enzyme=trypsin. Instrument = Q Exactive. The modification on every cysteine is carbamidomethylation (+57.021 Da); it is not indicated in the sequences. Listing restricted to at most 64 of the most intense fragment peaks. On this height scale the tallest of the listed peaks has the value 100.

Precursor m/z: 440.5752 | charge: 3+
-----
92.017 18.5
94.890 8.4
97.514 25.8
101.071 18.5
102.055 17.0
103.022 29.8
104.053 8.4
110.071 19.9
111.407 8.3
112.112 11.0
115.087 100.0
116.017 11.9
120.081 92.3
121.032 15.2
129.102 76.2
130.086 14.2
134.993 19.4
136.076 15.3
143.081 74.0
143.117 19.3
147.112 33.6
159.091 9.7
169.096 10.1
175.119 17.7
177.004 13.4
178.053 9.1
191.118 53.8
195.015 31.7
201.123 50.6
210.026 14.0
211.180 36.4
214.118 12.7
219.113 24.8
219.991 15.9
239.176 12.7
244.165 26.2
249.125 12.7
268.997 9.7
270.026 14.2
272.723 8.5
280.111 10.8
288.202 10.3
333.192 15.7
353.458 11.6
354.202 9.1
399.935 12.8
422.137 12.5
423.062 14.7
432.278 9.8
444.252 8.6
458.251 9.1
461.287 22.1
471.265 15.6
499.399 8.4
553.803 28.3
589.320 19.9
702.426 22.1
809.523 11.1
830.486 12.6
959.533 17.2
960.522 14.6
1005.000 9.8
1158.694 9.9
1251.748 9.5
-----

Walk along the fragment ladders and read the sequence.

With a charge of 3+, the precursor at m/z 440.5752 amounts to 1318.704 Da as a neutral molecule.

Series: y; read from: C-terminus; start: water plus a proton (19.018):
y1 147.112: +128.094 = K
y2 333.192: +186.080 = W
y3 461.287: +128.095 = K
y5 702.426: +241.139 = possibly L/I + Q (order not shown)
y6 830.486: +128.060 = Q
y7 959.533: +129.047 = E
Difference between MH+ and the last y ion: 360.18 = a gap of unknown composition

b ladder, starting at 1.007 for a proton, read from the N-terminus:
b2 143.081: +142.074 = a gap consistent with A + A
b3 214.118: +71.037 = A

Given the precursor mass, the b ion at 214.118 and the y ion at 959.533 break bonds that are 147.07 apart: F

What the steps support is (142.074 Da)AFEQ(241.139 Da)KWK; they leave the rest open.

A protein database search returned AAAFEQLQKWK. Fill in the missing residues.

The gap of 142.074 is AA, calculated 142.074.
The gap of 241.139 is LQ, calculated 241.143.
Total: 1318.703 Da calculated, 1318.704 Da from the precursor.

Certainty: 0.99
Matched peaks: 101.071 = imm. Q, 102.055 = imm. E, 115.087 = a2, 120.081 = imm. F, 129.102 = y1-H2O, 130.086 = y1-NH3, 143.081 = b2, 147.112 = y1, 159.091 = imm. W, 214.118 = b3, 333.192 = y2, 461.287 = y3, 471.265 = y7-H2O++, 553.803 = y8++, 589.320 = y9++, 702.426 = y5, 830.486 = y6, 959.533 = y7